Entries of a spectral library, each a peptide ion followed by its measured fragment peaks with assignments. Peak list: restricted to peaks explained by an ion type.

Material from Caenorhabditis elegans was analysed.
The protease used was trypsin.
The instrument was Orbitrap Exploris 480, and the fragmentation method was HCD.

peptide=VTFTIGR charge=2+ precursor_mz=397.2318
120.080	52	imm F
173.127	47	a2
175.119	12	y1
183.112	8	b2-H2O
201.122	24	b2
221.127	20	TF-CO internal
231.110	4	TF-H2O internal
232.139	7	y2
249.122	10	TF internal
297.173	5	y5++
345.222	16	y3
446.269	46	y4
593.336	100	y5
676.368	6	y6-H2O
694.383	52	y6
Conf.: firm

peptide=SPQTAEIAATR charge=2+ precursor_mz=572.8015
157.096	47	a2
167.081	5	b2-H2O
175.118	16	y1
185.091	36	b2
198.123	3	PQ-CO internal
201.087	2	AE internal
202.118	5	QT-CO internal
212.102	2	QT-H2O internal
226.117	25	PQ internal
230.113	5	QT internal
259.140	2	y2-NH3
276.167	4	y2
295.140	8	b3-H2O
309.155	5	PQT-H2O internal
313.149	12	b3
327.165	6	PQT internal
347.202	11	y3
396.185	9	b4-H2O
414.197	14	b4
418.238	29	y4
467.223	7	b5-H2O
471.751	24	y9-H2O++
480.759	5	y9++
485.237	5	b5
520.277	13	y10-H2O++
520.773	18	y10-NH3++
529.282	41	y10++
531.322	27	y5
563.794	11	precursor-H2O++
596.268	3	b6-H2O
614.272	5	b6
642.357	4	y6-H2O
660.363	44	y6
731.401	67	y7
814.440	4	y8-H2O
832.447	100	y8
942.500	8	y9-H2O
943.480	21	y9-NH3
960.504	48	y9
Conf.: firm

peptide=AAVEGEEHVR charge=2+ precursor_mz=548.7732
143.081	31	b2
175.118	19	y1
201.123	11	VE-CO internal
229.118	12	VE internal
242.150	20	b3
274.187	8	y2
363.678	8	y6++
411.246	14	y3
419.196	15	y7-H2O++
428.202	18	y7++
477.732	23	y8++
513.253	7	y9++
726.348	82	y6
837.385	20	y7-H2O
855.391	100	y7
954.457	28	y8
Conf.: firm